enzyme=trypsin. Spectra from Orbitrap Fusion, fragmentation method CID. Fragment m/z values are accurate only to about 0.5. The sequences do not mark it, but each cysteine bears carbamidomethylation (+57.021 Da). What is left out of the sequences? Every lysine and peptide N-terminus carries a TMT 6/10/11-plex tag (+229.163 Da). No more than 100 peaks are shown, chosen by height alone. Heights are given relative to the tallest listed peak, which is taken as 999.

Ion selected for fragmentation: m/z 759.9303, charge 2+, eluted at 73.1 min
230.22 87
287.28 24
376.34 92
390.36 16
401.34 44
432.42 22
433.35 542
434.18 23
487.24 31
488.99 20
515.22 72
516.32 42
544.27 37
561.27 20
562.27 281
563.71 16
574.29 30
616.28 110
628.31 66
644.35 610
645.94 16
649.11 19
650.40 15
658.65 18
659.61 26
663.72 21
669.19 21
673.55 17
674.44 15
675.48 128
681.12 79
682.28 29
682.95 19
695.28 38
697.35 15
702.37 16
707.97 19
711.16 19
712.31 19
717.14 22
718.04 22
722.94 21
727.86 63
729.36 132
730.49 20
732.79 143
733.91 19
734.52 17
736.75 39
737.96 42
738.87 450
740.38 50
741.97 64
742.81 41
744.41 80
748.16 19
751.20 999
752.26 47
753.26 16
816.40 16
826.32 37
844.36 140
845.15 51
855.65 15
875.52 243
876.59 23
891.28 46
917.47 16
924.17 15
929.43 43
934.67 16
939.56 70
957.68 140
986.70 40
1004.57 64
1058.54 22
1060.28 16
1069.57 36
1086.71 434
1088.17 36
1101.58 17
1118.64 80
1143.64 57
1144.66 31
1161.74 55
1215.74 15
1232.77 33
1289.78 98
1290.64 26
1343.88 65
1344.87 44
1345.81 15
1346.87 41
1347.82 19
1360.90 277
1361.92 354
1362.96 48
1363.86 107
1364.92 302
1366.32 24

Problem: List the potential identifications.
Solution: GNNEISIEGK
Est. probability: 99%

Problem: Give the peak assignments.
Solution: 376.34 [y1+]; 433.35 [y2+]; 562.27 [y3+]; 675.48 [y4+]; 875.52 [y6+]; 1004.57 [y7+]; 1118.64 [y8+]; 1232.77 [y9+]; 287.28 [b1+]; 401.34 [b2+]; 515.22 [b3+]; 644.35 [b4+]; 844.36 [b6+]; 957.68 [b7+]; 1086.71 [b8+]; 1143.64 [b9+]; 544.27 [y3-H2O+]; 744.41 [y5-H2O+]; 986.70 [y7-H2O+]; 740.38 [b5-NH3+]; 826.32 [b6-H2O+]; 939.56 [b7-H2O+]; 1069.57 [b8-NH3+]; 487.24 [a3+]; 616.28 [a4+]; 729.36 [a5+]; 751.20 [parent-H2O++]; 434.18 [y2+ isotope]; 876.59 [y6+ isotope]; 1144.66 [b9+ isotope]

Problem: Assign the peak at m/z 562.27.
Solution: Identity of m/z 562.27: y3+ - the last 3 residues (EGK), charge 1+.